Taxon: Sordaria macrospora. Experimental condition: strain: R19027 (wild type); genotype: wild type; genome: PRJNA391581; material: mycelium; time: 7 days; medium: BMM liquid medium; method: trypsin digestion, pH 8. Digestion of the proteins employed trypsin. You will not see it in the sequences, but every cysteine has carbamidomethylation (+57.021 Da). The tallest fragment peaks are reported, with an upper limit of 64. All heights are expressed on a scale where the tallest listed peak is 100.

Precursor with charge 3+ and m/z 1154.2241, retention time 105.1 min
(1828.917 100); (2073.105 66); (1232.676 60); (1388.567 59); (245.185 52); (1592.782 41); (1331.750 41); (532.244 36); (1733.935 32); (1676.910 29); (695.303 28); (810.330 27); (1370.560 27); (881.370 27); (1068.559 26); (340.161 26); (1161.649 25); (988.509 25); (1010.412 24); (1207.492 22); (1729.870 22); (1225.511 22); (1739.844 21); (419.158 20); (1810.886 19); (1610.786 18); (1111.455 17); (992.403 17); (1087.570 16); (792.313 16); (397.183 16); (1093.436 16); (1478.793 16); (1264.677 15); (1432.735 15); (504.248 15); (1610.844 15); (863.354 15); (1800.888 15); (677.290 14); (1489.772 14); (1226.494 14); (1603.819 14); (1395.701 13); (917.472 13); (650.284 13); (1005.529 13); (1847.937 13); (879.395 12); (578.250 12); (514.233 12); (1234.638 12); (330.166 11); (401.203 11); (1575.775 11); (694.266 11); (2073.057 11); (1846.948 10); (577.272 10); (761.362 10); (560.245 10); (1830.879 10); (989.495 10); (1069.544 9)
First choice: AMTDLYDAETGGYPQNGPTFVARPVMGGTFALL [almost certain, 99%]
Modifications: none | Chemical formula: C155H234N38O48S2 | Monoisotopic mass: 3459.6479 Da | Precursor mass error: +0.7 ppm | Intensity explained: 59% | Bonds covered: 18 of 32 | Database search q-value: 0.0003 | Precursor neutral mass: 3459.650 Da | Peptide ends: one end was not made by the enzyme | Residues whose order the peaks leave open: A1-D4, Q15-N16, P18-T19, P24-A31
Peaks accounted for:
y2: 245.185
y10: 1005.529
y11: 1161.649
y12: 1232.676
y13: 1331.750
y14: 1478.793
y16: 1676.910
y17: 1733.935
y19++: 988.509
y20: 2073.105
b4: 419.158
b5: 532.244
b6: 695.303
b7: 810.330
b8: 881.370
b9: 1010.412
b10: 1111.455
b12: 1225.511
b13: 1388.567
b5-H2O: 514.233
b6-H2O: 677.290
b7-H2O: 792.313
b8-H2O: 863.354
b9-H2O: 992.403
b10-H2O: 1093.436
b12-H2O: 1207.492
b13-H2O: 1370.560
a5: 504.248
int TDL: 330.166
int PQN: 340.161
int PQNG: 397.183